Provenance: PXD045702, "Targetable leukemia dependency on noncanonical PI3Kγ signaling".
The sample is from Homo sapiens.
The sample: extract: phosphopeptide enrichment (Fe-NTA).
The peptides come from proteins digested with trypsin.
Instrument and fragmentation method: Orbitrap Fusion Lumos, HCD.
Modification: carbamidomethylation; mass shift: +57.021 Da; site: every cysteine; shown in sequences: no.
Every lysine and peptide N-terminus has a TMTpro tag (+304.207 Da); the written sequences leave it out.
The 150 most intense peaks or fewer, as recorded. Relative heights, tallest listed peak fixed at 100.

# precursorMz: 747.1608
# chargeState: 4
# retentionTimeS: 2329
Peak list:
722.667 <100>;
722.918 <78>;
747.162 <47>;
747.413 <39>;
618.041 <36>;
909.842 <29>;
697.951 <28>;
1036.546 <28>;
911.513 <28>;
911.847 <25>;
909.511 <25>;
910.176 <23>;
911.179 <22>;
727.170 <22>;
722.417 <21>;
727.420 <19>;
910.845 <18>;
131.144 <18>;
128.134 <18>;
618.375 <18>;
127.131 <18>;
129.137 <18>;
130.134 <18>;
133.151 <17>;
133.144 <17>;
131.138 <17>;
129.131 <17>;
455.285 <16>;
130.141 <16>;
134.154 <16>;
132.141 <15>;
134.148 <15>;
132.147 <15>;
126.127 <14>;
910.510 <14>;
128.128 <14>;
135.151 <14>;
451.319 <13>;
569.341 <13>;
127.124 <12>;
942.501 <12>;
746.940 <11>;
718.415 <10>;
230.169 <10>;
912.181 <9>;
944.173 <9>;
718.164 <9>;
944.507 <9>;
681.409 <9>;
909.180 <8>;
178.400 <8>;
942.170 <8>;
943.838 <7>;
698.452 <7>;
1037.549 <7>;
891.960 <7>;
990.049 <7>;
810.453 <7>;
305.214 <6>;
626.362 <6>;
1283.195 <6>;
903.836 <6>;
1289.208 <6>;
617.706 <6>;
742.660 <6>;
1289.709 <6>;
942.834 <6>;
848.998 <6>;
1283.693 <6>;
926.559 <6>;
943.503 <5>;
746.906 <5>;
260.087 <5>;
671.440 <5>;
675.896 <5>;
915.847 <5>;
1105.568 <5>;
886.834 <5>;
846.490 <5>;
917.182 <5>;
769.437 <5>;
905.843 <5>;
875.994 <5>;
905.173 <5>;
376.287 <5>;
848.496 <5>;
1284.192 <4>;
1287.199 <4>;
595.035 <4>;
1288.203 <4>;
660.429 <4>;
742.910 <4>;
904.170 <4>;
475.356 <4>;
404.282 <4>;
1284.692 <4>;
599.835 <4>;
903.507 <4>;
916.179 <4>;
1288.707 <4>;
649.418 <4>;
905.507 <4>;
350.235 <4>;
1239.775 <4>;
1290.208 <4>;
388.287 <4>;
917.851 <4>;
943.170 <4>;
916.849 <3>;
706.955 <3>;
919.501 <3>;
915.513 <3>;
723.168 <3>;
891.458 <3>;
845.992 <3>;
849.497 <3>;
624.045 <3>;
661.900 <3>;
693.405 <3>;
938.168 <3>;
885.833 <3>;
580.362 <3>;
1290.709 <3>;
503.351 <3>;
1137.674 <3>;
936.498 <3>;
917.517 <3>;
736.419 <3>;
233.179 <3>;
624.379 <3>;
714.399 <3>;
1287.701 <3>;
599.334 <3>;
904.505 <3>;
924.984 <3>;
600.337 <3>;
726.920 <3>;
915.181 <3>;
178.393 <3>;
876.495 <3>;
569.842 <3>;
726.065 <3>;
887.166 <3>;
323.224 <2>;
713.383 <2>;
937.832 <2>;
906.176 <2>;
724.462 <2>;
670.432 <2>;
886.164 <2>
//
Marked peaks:
126.127: reporter
127.124: reporter
127.131: reporter
128.128: reporter
128.134: reporter
129.131: reporter
129.137: reporter
130.134: reporter
130.141: reporter
131.138: reporter
131.144: reporter
132.141: reporter
132.147: reporter
133.144: reporter
133.151: reporter
134.148: reporter
134.154: reporter
135.151: reporter
305.214: tag ion
451.319: y(1)
455.285: b(3)^2
569.341: b(5)^2
569.842: b(5)^2 iso1
580.362: y(2)
595.035: b(8)^3
626.362: b(6)^2
675.896: b(7)^2
681.409: y(3)
722.667: parent-98^4
722.918: parent-98^4 iso1
723.168: parent-98^4 iso2
726.065: b(11)^3
742.660: parent-18^4
742.910: parent-17^4
747.162: parent^4
747.413: parent^4 iso1
769.437: y(8)-98^2
810.453: y(4)
875.994: y(10)-98^2
876.495: y(10)-98^2 iso1
924.984: y(10)^2
926.559: b(9)-98^2
990.049: y(12)-98^2
1036.546: y(6)
1037.549: y(6) iso1
1105.568: y(7)-98
1137.674: b(5)
Sequence: KGDIDNVKS[Phospho]PEETEK (almost certain, 99%)
Chemical formula: C102[13C]28H218N23[15N]8O44P; Theoretical neutral mass: 2984.6214 Da; Precursor mass error: -2.4 ppm; Explained intensity: 50%; Bonds covered: 10 of 14; Protein match: Nucleosome-remodeling factor subunit BPTF (BPTF, Q12830); Residues: 564-578